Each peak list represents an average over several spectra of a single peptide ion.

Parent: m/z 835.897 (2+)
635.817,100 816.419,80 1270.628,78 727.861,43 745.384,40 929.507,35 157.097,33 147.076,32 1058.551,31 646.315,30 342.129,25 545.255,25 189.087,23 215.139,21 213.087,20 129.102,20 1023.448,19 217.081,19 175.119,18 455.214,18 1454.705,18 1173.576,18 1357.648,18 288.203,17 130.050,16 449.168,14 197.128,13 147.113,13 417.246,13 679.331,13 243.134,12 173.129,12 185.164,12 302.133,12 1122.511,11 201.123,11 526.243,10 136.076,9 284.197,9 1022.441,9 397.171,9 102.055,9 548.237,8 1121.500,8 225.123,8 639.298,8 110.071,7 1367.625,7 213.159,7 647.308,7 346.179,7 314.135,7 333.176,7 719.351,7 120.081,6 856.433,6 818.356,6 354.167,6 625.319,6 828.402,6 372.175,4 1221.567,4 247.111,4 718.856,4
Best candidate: SEPSPDELAVNDELR (99%)
Modified residues: none
Intensity explained: 70%
Backbone bonds with an ion: 12 of 14
Protein: Heat shock protein HspQ (hspQ, P0AB20)
Protein positions: 33-47
Organism: Escherichia coli
Residues whose order the peaks leave open: S1-E2, N11-D12
Fragment ions:
immonium E 102.055
y1 175.119
a2 189.087
PD internal 213.087
EL-CO internal 215.139
b2 217.081
EL-H2O internal 225.123
EL internal 243.134
LAV internal 284.197
y2 288.203
b3 314.135
PDE internal 342.129
PSPD internal 397.171
y3 417.246
PDEL internal 455.214
PDELA internal 526.243
PDELAV internal 625.319
y11++ 635.817
PSPDEL internal 639.298
y5 646.315
y5 isotope 647.308
y12++ 679.331
y13-H2O++ 718.856
y13-NH3++ 719.351
y13++ 727.861
y6 745.384
y7 816.419
y8 929.507
y9 1058.551
b11-H2O 1121.500
b11-H2O isotope 1122.511
y10 1173.576
y11 1270.628
y12 1357.648
y13 1454.705

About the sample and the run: The sample material stems from Escherichia coli. Note that fragmentation was by HCD.